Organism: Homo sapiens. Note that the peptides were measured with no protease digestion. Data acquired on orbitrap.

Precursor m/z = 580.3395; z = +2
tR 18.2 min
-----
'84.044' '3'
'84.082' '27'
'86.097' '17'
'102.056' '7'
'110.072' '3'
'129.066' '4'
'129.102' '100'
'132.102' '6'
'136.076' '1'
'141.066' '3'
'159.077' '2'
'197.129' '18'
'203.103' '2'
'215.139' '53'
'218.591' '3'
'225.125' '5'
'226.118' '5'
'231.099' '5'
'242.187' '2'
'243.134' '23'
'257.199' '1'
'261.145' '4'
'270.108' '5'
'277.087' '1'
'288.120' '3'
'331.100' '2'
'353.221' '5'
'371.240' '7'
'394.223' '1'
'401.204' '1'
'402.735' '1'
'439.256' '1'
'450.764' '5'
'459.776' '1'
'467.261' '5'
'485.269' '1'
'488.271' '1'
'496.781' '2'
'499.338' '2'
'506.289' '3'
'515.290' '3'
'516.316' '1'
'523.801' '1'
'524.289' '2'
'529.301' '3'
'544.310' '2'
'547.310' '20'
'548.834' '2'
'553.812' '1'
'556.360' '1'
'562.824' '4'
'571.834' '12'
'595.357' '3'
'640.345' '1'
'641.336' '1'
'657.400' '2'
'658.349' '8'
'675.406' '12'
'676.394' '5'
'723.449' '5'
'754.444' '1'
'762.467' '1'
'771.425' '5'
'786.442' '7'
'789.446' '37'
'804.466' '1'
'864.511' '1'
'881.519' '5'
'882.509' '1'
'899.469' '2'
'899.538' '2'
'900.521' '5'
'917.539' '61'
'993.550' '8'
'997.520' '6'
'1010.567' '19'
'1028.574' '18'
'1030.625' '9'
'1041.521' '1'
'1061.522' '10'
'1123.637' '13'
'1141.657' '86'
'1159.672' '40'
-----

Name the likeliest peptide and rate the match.
1) EIKNKKGTEL (99%)

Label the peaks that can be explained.
y8 917.54
a2 215.14
precursor 1159.67
y7 789.45
immonium K-17 84.08
b2 243.13
y5 547.31
b9-18 1010.57
b9 1028.57
immonium L/I 86.10
y6 675.41
y9 1030.63
b6^2+ 371.24
a1 102.06
y1 132.10
int. GTE-18 270.11
y8-17^2+ 450.76
b8-18 881.52
int. TE 231.10
b6-18 723.45
y8-17 900.52
b3-18 353.22
b4-18 467.26
b2-18 225.13
y2 261.15
y5-18 529.30
int. GT-18 141.07
immonium E-18 84.04
int. GTE 288.12
b5-18 595.36
b8 899.54
int. TE-28 203.10
int. IK 242.19
int. KNKK 499.34
y6-18 657.40
int. GT 159.08
b4 485.27
b8-17 882.51
int. KK 257.20
y4-18 401.20

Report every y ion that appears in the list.
y1, y2, y5, y6, y7, y8 and y9.

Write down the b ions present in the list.
b2, b4, b6, b8 and b9.